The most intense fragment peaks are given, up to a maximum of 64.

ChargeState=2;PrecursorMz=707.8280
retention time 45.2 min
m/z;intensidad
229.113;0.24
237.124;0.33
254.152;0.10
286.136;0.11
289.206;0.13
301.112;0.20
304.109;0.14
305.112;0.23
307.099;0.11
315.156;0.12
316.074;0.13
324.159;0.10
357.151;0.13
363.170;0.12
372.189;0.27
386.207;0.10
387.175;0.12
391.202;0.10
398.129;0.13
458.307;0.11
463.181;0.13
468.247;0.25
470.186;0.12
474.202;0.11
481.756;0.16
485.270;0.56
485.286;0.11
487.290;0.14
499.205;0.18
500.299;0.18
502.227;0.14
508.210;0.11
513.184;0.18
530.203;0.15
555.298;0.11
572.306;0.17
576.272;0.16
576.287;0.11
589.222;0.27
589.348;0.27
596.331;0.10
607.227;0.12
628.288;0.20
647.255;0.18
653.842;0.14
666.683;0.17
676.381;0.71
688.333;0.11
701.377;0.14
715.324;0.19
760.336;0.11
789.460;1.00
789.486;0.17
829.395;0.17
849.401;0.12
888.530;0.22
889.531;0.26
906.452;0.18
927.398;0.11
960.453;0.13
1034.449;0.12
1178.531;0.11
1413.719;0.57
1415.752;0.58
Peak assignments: y2+ = 237.124, y3+ = 324.159, y4-H2O+ = 363.170, b4+ = 372.189, b5-NH3+ = 468.247, b5+ = 485.270, b6+ = 572.306, b12+ = 1178.531
Putative peptide: AVSNLSDFAEGSAF (favoured)
Measured neutral mass: 1413.641 Da

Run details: Species of origin: Caulobacter vibrioides NA1000. Sample details: strain: NA1000; medium: PYE. For digestion, trypsin was used. Data acquired on timsTOF Pro.